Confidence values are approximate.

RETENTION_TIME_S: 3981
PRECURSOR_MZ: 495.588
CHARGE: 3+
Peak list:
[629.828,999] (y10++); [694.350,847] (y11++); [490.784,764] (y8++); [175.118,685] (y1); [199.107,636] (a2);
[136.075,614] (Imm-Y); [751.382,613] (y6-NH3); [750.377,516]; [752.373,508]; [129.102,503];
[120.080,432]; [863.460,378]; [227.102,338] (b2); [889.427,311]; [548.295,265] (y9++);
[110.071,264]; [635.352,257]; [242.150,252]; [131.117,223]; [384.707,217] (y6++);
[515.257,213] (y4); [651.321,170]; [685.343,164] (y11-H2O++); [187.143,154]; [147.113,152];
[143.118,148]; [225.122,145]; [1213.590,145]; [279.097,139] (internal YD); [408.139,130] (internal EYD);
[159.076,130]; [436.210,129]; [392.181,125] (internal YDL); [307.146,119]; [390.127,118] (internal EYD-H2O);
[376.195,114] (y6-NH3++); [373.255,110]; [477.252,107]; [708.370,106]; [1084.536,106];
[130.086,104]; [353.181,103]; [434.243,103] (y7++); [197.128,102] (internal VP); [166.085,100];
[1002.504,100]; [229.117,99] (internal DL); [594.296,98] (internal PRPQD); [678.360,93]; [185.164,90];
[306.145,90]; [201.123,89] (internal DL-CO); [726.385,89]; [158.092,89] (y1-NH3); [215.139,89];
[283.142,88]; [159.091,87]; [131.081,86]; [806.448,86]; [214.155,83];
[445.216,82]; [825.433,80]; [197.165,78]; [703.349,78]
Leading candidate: PEYDLVPRPQDR (almost certain)
PTMs: none
Backbone bonds with an ion: 8 of 11
Protein: NADH dehydrogenase [ubiquinone] 1 alpha subcomplex subunit 11 (MEDL_8582, A0A8S3QDK7)
Residues: 2-13
Precursor neutral mass: 1483.742 Da
Residues the ladder does not order: P7-R8, P9-D11

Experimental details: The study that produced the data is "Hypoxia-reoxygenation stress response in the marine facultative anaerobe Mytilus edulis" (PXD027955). The sample was obtained from Mytilus edulis. Conditions of this sample: material: digestive gland mitochondria; extract: phosphoprotein enrichment; treatment: hypoxia-reoxygenation (10 min anoxia, 15 min reoxygenation). Digestion protease: trypsin. The mass spectrometer used for acquisition was Q Exactive.